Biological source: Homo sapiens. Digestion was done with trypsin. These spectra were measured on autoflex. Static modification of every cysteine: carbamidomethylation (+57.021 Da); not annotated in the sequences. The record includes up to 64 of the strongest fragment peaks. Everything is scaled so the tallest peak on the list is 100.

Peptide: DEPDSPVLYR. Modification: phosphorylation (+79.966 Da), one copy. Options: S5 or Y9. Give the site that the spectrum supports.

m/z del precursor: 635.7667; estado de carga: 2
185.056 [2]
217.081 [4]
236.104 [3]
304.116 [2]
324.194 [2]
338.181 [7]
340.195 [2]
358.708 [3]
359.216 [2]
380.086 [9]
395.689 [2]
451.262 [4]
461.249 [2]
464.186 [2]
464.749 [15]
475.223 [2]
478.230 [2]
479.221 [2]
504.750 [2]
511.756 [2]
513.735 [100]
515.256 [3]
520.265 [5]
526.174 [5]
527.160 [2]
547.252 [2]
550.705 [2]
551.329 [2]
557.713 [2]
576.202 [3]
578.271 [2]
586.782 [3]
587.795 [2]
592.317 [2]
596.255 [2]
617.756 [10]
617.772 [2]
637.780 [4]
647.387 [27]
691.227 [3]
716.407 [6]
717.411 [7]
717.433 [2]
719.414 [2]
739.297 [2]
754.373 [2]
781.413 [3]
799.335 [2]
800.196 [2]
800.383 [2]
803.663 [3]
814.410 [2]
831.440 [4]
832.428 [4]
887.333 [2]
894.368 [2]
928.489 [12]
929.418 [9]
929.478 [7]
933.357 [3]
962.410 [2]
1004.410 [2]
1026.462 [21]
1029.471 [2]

So it is S5: DEPDS[Phospho]PVLYR. S5 accounts for y2 at 338.181, y3 at 451.262 and y5 at 647.387, which Y9 cannot do.

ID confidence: secure
Interpreted peaks:
y2 338.181
y3 451.262
y5 647.387
y5++ 324.194
y7 929.418
y8 1026.462
y8++ 513.735
b8 933.357
y6-H3PO4 716.407
y6-H3PO4++ 358.708
y7-H3PO4 831.440
y8-H3PO4 928.489
y8-H3PO4++ 464.749
b5-H3PO4 526.174
a2 217.081
precursor-H3PO4++ 586.782
internal PDS[Phospho] 380.086
internal PDS[Phospho]PV 576.202